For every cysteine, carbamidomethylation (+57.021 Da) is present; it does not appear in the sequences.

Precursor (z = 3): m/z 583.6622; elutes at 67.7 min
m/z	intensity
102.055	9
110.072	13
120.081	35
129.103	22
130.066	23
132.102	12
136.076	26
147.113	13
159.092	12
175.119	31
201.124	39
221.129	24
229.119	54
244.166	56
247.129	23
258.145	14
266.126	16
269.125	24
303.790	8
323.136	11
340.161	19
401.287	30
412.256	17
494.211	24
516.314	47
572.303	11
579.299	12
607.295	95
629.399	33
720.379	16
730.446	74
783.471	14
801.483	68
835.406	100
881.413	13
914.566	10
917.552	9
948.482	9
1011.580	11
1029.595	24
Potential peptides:
- HQGGGGLIDLATIDIIR	0.99
Modified residues: none
Molecular formula: C76H129N23O24
Mass error: +3.8 ppm
Intensity explained: 65%
Cleavages seen: 11 of 16
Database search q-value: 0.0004
Residues the ladder does not order: H1-Q2
Fragment assignments:
* 175.12 = y1
* 401.29 = y3
* 516.31 = y4
* 629.40 = y5
* 730.45 = y6
* 801.48 = y7
* 914.57 = y8
* 1029.60 = y9
* 266.13 = b2
* 494.21 = b6
* 607.30 = b7
* 720.38 = b8
* 835.41 = b9
* 948.48 = b10
* 783.47 = y7-H2O
* 1011.58 = y9-H2O
* 579.30 = a7
* 201.12 = int(ID-CO)
* 229.12 = int(ID)
* 110.07 = imm(H)

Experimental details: Organism: Actinia fragacea. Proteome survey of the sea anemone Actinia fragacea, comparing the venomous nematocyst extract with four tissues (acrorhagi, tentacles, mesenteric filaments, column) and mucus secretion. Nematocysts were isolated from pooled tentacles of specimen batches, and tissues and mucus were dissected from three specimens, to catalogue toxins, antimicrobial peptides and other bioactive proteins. Digestion of the proteins employed trypsin. The instrument was Q Exactive HF, and the fragmentation method was HCD.